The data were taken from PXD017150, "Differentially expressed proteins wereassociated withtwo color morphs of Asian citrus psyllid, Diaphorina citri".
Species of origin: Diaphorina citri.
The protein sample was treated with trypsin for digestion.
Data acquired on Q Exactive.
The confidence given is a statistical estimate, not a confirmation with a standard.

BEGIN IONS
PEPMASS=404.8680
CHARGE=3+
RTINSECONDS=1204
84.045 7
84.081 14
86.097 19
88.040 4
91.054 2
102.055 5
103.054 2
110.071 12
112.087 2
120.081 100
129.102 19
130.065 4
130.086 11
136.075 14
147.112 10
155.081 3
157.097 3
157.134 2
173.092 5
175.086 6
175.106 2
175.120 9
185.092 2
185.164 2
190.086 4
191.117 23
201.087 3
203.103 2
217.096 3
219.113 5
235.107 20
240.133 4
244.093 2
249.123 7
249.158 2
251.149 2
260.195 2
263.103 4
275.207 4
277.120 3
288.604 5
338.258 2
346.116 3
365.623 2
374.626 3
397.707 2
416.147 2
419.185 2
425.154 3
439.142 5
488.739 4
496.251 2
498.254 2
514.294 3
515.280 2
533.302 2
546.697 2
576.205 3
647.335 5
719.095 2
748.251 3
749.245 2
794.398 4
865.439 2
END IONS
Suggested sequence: AFEAFDQEKK, near certain
Modified residues: none; Elemental formula: C55H81N13O18; Error: -0.1 ppm; Bond coverage: 6 of 9; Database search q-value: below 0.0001; Precursor neutral mass: 1211.582 Da
Annotation: 84.045 -> immonium E-H2O | 84.081 -> immonium K-NH3 | 88.040 -> immonium D | 102.055 -> immonium E | 120.081 -> immonium F | 129.102 -> y1-H2O | 130.086 -> y1-NH3 | 147.112 -> y1 | 173.092 -> int. EA-CO | 191.117 -> a2 | 201.087 -> int. EA | 219.113 -> b2 | 235.107 -> int. FD-CO | 244.093 -> int. DQ | 249.123 -> int. FE-CO | 263.103 -> int. FD | 275.207 -> y2 | 277.120 -> int. FE | 397.707 -> y6++ | 419.185 -> b4 | 488.739 -> y8-H2O++ | 514.294 -> y4-H2O | 515.280 -> y4-NH3 | 647.335 -> y5 | 794.398 -> y6 | 865.439 -> y7